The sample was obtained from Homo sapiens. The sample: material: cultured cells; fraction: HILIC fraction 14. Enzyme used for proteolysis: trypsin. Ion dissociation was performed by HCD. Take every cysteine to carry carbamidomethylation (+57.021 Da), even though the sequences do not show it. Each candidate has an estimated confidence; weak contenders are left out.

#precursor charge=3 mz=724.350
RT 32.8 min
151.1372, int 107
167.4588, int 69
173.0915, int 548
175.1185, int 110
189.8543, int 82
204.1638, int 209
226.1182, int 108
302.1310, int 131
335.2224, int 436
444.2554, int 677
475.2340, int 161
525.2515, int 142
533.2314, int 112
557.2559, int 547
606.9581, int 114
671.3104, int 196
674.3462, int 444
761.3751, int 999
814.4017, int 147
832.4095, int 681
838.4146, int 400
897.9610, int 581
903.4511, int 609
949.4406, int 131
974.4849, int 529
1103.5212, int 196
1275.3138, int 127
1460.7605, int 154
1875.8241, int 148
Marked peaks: {"173.0915": "AT internal", "175.1185": "y1", "302.1310": "TEA internal", "444.2554": "y4", "475.2340": "b8-H2O 2+", "671.3104": "b5", "674.3462": "y6", "761.3751": "y7", "814.4017": "y8-H2O", "832.4095": "y8", "903.4511": "y9", "949.4406": "b8-H2O", "974.4849": "y10", "1103.5212": "y11"}
Best match: QQ[Deamidated]QREPAQTEAAASTEPATR
How sure: outside chance
Other candidates: Q[Deamidated]QQREPAQTEAAASTEPATR - outside chance; QQQ[Deamidated]REPAQTEAAASTEPATR - outside chance; QQQREPAQ[Deamidated]TEAAASTEPATR - outside chance
The fragments leave the site open.
Source protein: ATP-dependent RNA helicase DDX51 (DDX51, Q8N8A6)
Protein positions: 46-65
Precursor neutral mass: 2170.028 Da